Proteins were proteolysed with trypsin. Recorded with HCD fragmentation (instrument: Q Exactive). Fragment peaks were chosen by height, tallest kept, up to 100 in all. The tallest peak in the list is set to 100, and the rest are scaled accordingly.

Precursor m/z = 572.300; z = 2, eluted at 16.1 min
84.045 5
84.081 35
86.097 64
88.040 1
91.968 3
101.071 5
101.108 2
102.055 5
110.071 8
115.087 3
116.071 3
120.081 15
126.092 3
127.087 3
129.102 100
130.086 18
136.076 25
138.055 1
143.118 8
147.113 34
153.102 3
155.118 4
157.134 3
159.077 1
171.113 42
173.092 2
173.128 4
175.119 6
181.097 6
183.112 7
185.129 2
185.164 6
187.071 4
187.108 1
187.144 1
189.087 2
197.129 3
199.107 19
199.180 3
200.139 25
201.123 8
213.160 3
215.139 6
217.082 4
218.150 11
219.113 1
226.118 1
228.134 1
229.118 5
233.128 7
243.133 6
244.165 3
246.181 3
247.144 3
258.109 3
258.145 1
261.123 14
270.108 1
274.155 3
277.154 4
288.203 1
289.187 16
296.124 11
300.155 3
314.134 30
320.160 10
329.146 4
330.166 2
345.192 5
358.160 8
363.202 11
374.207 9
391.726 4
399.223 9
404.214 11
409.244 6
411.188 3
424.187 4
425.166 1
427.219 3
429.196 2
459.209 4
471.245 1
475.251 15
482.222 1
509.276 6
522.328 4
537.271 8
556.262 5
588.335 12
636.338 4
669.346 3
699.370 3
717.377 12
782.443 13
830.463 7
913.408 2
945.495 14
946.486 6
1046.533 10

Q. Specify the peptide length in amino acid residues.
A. 11 amino acid residues.

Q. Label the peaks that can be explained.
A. 147.113 -> y1; 218.150 -> y2; 289.187 -> y3; 404.214 -> y4; 475.251 -> y5; 588.335 -> y6; 717.377 -> y7; 830.463 -> y8; 945.495 -> y9; 1046.533 -> y10; 199.107 -> b2; 314.134 -> b3; 427.219 -> b4; 556.262 -> b5; 669.346 -> b6; 129.102 -> y1-H2O; 130.086 -> y1-NH3; 200.139 -> y2-H2O; 201.123 -> y2-NH3; 699.370 -> y7-H2O; 181.097 -> b2-H2O; 296.124 -> b3-H2O; 171.113 -> a2; 399.223 -> a4; 157.134 -> int IA-CO; 159.077 -> int AD-CO; 185.129 -> int IA; 187.071 -> int AD; 189.087 -> int TD-CO; 215.139 -> int IE-CO; 217.082 -> int TD; 229.118 -> int DI; 243.133 -> int IE; 258.109 -> int ADA; 300.155 -> int IAD; 329.146 -> int ADAA; 330.166 -> int TDI; 358.160 -> int DIE; 429.196 -> int EIAD; 459.209 -> int TDIE; 471.245 -> int DIEI; 84.045 -> imm(E-H2O); 84.081 -> imm(K-NH3); 86.097 -> imm(L/I); 88.040 -> imm(D); 101.108 -> imm(K); 102.055 -> imm(E)

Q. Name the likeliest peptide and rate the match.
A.
* PTDIEIADAAK | almost certain

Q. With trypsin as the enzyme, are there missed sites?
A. Count: 0.

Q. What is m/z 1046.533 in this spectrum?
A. What appears at m/z 1046.533 is y10, namely the last 10 residues (TDIEIADAAK), charge 1+.

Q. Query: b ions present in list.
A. b2, b3, b4, b5 and b6.